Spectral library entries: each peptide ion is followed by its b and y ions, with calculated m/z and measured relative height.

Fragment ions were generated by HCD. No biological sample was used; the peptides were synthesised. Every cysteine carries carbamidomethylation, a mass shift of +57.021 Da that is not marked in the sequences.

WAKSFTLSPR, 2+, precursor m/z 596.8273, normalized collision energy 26
175.119	70	y(1)
258.124	180	b(2)
272.172	70	y(2)
359.204	100	y(3)
360.706	40	y(6)++
386.219	210	b(3)
404.222	50	y(7)++
468.269	839	y(8)++
472.288	160	y(4)
473.251	140	b(4)
503.788	240	y(9)++
573.336	689	y(5)
620.319	20	b(5)
720.404	420	y(6)
807.436	999	y(7)
834.451	40	b(7)
921.483	20	b(8)
935.531	350	y(8)
1006.568	130	y(9)

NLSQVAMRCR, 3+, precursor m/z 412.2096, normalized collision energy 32
175.119	110	y(1)
228.134	60	b(2)
311.649	20	y(4)++
315.166	30	b(3)
335.150	30	y(2)
347.168	160	y(5)++
396.702	140	y(6)++
460.731	270	y(7)++
504.247	999	y(8)++
560.789	120	y(9)++
693.328	30	y(5)
792.397	10	y(6)

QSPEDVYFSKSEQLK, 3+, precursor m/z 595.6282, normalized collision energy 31
147.113	205	y(1)
216.098	205	b(2)
260.197	115	y(2)
366.716	26	y(6)++
388.255	64	y(3)
410.232	128	y(7)++
442.193	51	b(4)
483.766	243	y(8)++
517.298	64	y(4)
565.298	384	y(9)++
604.330	410	y(5)
614.832	256	y(10)++
672.346	410	y(11)++
732.425	205	y(6)
736.867	384	y(12)++
785.393	999	y(13)++
819.457	551	y(7)
828.909	64	y(14)++
966.525	461	y(8)
1129.589	295	y(9)
1228.657	26	y(10)
1343.684	77	y(11)

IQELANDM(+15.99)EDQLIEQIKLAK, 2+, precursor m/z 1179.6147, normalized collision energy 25
218.150	130	y(2)
242.150	150	b(2)
331.234	410	y(3)
371.193	669	b(3)
459.329	659	y(4)
484.277	310	b(4)
555.314	300	b(5)
572.413	270	y(5)
669.357	310	b(6)
700.472	360	y(6)
784.384	569	b(7)
829.514	649	y(7)
902.461	340	y(15)++
937.980	360	y(16)++
942.598	290	y(8)
994.522	589	y(17)++
1055.682	160	y(9)
1059.043	999	y(18)++
1060.462	170	b(9)
1071.043	340	b(18)++
1106.562	440	b(19)++
1123.073	310	y(19)++
1175.489	699	b(10)
1183.741	519	y(10)
1298.768	220	y(11)
1416.631	340	b(12)
1427.810	130	y(12)
1529.715	250	b(13)
1574.846	440	y(13)
1689.873	260	y(14)
1803.916	200	y(15)
1874.953	200	y(16)
1899.900	150	b(16)

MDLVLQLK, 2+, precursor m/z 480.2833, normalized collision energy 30
147.113	400	y(1)
247.075	899	b(2)
260.197	500	y(2)
360.159	360	b(3)
388.255	210	y(3)
501.340	789	y(4)
600.408	579	y(5)
713.492	709	y(6)
828.519	999	y(7)

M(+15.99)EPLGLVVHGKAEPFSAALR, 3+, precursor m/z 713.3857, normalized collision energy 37
175.119	270	y(1)
277.085	320	b(2)
288.203	30	y(2)
374.138	60	b(3)
430.277	70	y(4)
517.309	180	y(5)
573.817	70	y(11)++
642.346	629	y(12)++
664.378	80	y(6)
691.881	170	y(13)++
741.415	190	y(14)++
761.430	999	y(7)
797.957	70	y(15)++
826.468	370	y(16)++
883.010	190	y(17)++
890.473	230	y(8)
931.536	400	y(18)++
961.510	559	y(9)
1089.605	220	y(10)
1146.627	959	y(11)
1283.686	629	y(12)
1382.754	270	y(13)
1481.822	40	y(14)

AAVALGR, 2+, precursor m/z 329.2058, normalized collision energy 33
143.081	240	b(2)
175.119	460	y(1)
232.140	120	y(2)
242.150	100	b(3)
345.224	340	y(3)
416.262	999	y(4)
515.330	450	y(5)
586.367	90	y(6)

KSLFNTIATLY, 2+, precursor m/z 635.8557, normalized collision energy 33
182.081	999	y(1)
295.165	695	y(2)
329.218	43	b(3)
346.192	87	b(6)++
396.213	43	y(3)
402.734	87	b(7)++
438.253	65	b(8)++
476.287	98	b(4)
488.777	98	b(9)++
590.330	54	b(5)
691.377	510	b(6)
804.461	445	b(7)
875.499	500	b(8)
976.546	793	b(9)
1089.630	217	b(10)

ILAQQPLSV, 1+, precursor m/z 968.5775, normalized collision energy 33
205.118	270	y(2)
227.175	889	b(2)
298.213	310	b(3)
318.202	130	y(3)
415.255	999	y(4)
426.271	460	b(4)
543.314	130	y(5)
554.330	340	b(5)
651.382	70	b(6)
764.466	40	b(7)
851.499	20	b(8)

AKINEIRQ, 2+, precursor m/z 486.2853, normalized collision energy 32
147.076	20	y(1)
200.139	320	b(2)
303.178	60	y(2)
313.223	110	b(3)
413.251	30	b(7)++
416.262	170	y(3)
450.767	180	y(7)++
545.304	100	y(4)
556.309	20	b(5)
659.347	749	y(5)
772.431	999	y(6)
900.526	20	y(7)

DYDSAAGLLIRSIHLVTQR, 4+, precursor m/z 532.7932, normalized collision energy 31
175.119	51	y(1)
279.098	237	b(2)
377.222	152	y(6)++
394.124	85	b(3)
404.225	102	y(3)
483.640	34	y(12)+++
502.647	102	y(13)+++
503.294	220	y(4)
526.326	254	y(14)+++
550.005	237	y(15)+++
555.331	68	y(9)++
579.016	305	y(16)+++
611.873	169	y(10)++
616.378	254	y(5)
617.358	474	y(17)+++
668.415	322	y(11)++
724.957	152	y(12)++
753.467	999	y(13)++
788.986	711	y(14)++
824.504	305	y(15)++
868.021	34	y(16)++